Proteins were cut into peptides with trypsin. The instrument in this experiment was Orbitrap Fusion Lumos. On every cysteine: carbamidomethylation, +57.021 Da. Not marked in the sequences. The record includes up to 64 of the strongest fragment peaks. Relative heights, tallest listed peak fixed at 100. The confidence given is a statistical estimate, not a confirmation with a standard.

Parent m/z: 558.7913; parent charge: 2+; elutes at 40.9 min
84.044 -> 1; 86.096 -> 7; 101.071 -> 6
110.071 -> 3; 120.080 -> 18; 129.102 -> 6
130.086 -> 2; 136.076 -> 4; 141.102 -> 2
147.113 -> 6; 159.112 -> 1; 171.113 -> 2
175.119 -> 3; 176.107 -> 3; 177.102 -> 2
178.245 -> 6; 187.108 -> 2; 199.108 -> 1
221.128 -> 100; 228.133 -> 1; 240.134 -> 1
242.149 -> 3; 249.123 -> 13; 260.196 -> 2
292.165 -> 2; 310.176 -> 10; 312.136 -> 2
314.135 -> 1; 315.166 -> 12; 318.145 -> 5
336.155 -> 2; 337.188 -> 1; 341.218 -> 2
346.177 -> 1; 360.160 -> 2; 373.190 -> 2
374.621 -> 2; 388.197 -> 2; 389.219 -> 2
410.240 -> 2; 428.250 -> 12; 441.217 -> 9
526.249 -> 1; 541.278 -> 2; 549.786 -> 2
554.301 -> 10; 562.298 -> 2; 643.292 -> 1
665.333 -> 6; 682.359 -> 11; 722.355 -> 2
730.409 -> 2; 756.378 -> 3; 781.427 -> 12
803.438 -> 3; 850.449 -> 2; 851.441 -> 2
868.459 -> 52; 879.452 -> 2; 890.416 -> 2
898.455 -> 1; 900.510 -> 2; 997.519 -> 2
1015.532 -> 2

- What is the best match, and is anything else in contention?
  TFSVQLMYK (99%)

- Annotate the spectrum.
  84.04 imm(Q-NH3) | 86.10 imm(L/I) | 101.07 imm(Q) | 120.08 imm(F) | 129.10 y(1)-H2O | 130.09 y(1)-NH3 | 136.08 imm(Y) | 147.11 y(1) | 159.11 internal SV-CO | 187.11 internal SV | 221.13 a(2) | 228.13 internal VQ | 242.15 internal QL | 249.12 b(2) | 292.17 y(2)-H2O | 310.18 y(2) | 315.17 internal SVQ | 318.15 b(3)-H2O | 336.16 b(3) | 341.22 internal VQL | 373.19 internal QLM | 428.25 internal SVQL | 441.22 y(3) | 549.79 p-H2O++ | 554.30 y(4) | 665.33 y(5)-NH3 | 682.36 y(5) | 781.43 y(6) | 850.45 y(7)-H2O | 851.44 y(7)-NH3 | 868.46 y(7) | 997.52 y(8)-H2O | 1015.53 y(8)

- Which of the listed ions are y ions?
  y1, y2, y3, y4, y5, y6, y7 and y8.

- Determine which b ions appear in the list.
  b2 and b3.

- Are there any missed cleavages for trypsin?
  There are none.